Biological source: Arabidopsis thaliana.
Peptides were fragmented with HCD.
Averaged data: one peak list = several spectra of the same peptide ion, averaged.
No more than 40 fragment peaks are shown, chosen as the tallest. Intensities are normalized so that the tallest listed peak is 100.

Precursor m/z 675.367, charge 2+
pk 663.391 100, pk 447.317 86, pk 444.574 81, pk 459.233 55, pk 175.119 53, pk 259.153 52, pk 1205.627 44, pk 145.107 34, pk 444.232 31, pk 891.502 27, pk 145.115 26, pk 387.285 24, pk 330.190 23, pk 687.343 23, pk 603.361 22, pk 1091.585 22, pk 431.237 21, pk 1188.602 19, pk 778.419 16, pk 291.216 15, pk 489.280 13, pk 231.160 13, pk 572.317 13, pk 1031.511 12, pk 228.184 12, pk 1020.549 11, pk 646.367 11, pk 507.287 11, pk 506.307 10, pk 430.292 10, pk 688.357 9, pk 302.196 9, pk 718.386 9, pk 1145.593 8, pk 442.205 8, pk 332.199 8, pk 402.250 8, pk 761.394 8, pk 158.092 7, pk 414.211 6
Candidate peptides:
* [+144.1021]-NAELDSEK[+144.1021]R (99%)
PTMs: an iTRAQ 4-plex tag on the N-terminus and an iTRAQ 4-plex tag on K8
Calculated monoisotopic mass: 1348.7190 Da
Intensity explained: 66%
Stretches of unproven order: S6-E7
Marked peaks: tag ion at 145.11, y1-NH3 at 158.09, y1 at 175.12, a1 at 231.16, b1 at 259.15, a2 at 302.20, b2 at 330.19, y4++ at 332.20, internal EK[+144.1021] at 402.25, y2-NH3 at 430.29, a3 at 431.24, b3-NH3 at 442.21, y2 at 447.32, b3 at 459.23, internal SEK[+144.1021] at 489.28, b4 at 572.32, y4-NH3 at 646.37, y4 at 663.39, b5 at 687.34, b5 13C at 688.36, y5-NH3 at 761.39, y5 at 778.42, y6 at 891.50, y7 at 1020.55, y8 at 1091.59